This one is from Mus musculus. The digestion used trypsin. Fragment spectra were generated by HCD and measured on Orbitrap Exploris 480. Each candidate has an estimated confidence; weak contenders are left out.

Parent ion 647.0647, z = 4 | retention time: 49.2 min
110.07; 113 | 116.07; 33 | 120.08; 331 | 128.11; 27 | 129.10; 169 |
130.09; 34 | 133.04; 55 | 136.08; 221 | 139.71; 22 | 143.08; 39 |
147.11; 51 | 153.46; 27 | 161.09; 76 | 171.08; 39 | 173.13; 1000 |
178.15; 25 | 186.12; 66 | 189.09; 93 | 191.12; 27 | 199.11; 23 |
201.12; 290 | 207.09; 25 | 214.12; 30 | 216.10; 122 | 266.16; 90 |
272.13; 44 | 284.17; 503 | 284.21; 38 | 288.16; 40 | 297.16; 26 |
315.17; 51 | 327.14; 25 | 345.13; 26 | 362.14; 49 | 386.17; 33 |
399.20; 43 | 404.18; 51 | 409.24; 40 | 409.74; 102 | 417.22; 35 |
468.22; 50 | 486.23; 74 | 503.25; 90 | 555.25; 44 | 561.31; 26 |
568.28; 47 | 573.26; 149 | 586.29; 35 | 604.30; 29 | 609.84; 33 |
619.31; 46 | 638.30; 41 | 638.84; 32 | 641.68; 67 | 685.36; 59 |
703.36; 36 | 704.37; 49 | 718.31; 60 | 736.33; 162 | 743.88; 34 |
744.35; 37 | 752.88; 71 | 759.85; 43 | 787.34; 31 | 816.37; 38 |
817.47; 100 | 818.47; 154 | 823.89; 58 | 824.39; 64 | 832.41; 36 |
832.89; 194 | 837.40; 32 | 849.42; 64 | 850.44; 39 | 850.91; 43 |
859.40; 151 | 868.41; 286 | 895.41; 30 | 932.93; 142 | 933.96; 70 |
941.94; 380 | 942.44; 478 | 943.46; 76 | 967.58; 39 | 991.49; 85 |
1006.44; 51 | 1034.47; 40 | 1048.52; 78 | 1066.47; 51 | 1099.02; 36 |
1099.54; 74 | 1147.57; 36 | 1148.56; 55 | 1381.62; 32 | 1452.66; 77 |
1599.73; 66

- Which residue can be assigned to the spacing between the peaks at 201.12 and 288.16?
  The spacing of 87.04 matches serine (S), whose residue mass is 87.03.

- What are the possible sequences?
  SLSTTNVFAC[+57.0215]SDRPTVIYSSN[+0.9840]HK
Certainty: 99%
Not ruled out: none

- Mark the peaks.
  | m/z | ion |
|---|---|
| 110.07 | imm(H) |
| 120.08 | imm(F) |
| 129.10 | y1-H2O |
| 130.09 | y1-NH3 |
| 133.04 | imm(C(cam)) |
| 136.08 | imm(Y) |
| 147.11 | y1 |
| 161.09 | int. ST-CO |
| 171.08 | int. ST-H2O |
| 173.13 | a2 |
| 186.12 | int. NV-CO |
| 189.09 | int. ST |
| 199.11 | int. PT |
| 201.12 | b2 |
| 214.12 | int. NV |
| 216.10 | int. TN |
| 266.16 | y2-H2O |
| 284.17 | y2 |
| 288.16 | b3 |
| 297.16 | int. TNV-H2O |
| 315.17 | int. TNV |
| 399.20 | y3 |
| 404.18 | int. STTN |
| 468.22 | y4-H2O |
| 486.23 | y4 |
| 555.25 | y5-H2O |
| 573.26 | y5 |
| 586.29 | b6-H2O |
| 604.30 | b6 |
| 685.36 | b7-H2O |
| 703.36 | b7 |
| 718.31 | y6-H2O |
| 736.33 | y6 |
| 743.88 | y13-H2O 2+ |
| 744.35 | y13-NH3 2+ |
| 752.88 | y13 2+ |
| 759.85 | b14-H2O 2+ |
| 823.89 | y14-H2O 2+ |
| 824.39 | y14-NH3 2+ |
| 832.41 | b8-H2O |
| 832.89 | y14 2+ |
| 849.42 | y7 |
| 850.44 | b8 |
| 859.40 | y15-H2O 2+ |
| 868.41 | y15 2+ |
| 932.93 | y16-H2O 2+ |
| 941.94 | y16 2+ |
| 942.44 | y16 2+ iso1 |
| 991.49 | y17 2+ |
| 1048.52 | y18 2+ |
| 1099.02 | y19 2+ |

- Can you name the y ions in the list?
  y1, y2, y3, y4, y5, y6, y7, y13, y14, y15, y16, y17, y18 and y19.

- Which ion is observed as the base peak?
  The peak at m/z 173.13 belongs to a2, i.e. the first 2 residues (SL), charge 1+, minus CO.

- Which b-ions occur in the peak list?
  b2, b3, b6, b7 and b8.